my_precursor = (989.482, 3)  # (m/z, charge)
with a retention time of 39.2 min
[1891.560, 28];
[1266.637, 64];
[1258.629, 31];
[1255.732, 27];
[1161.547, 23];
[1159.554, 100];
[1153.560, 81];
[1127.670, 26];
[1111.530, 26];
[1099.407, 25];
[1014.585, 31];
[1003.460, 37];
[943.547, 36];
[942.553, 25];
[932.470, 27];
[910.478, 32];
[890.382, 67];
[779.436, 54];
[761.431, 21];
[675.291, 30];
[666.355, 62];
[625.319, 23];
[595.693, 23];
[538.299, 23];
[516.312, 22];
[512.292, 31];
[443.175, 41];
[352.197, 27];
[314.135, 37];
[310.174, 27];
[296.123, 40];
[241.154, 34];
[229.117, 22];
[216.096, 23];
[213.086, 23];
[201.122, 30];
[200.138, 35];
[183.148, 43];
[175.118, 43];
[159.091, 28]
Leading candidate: TTVVHQIMNELPDTEVGVISQDSYYK
How sure: 90%
Modifications: none
Elemental formula: C130H204N32O45S
Matched intensity: 61%
Source protein: Uridine kinase (Fjoh_0011, A5FP18)
Location: 15-40
Protein's organism: Flavobacterium johnsoniae
Observed mass: 2965.424 Da
Residues whose order the peaks leave open: T1-H5, N9-E10, P12-E15, G17-V18, S20-Q21, D22-Y24, Y25-K26
Fragment matches: 201.122 (int TV), 213.086 (int PD), 216.096 (int SQ), 229.117 (int EV), 296.123 (int PDT-H2O), 310.174 (y2), 314.135 (int PDT), 443.175 (int PDTE), 538.299 (b5), 625.319 (b11-NH3++), 666.355 (b6), 675.291 (y5), 761.431 (b7-H2O), 779.436 (b7), 890.382 (y7), 910.478 (b8), 1003.460 (y8), 1153.560 (b10), 1159.554 (y10), 1258.629 (y11), 1266.637 (b11)

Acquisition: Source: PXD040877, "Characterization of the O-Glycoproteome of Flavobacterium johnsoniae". Material from Flavobacterium johnsoniae UW101 was analysed. Sample conditions: strain: UW101; material: soluble fraction; extract: SDS-PAGE gel bands, trypsin digest. Digestion was done with trypsin. Tandem mass spectra were obtained on Orbitrap Fusion Lumos.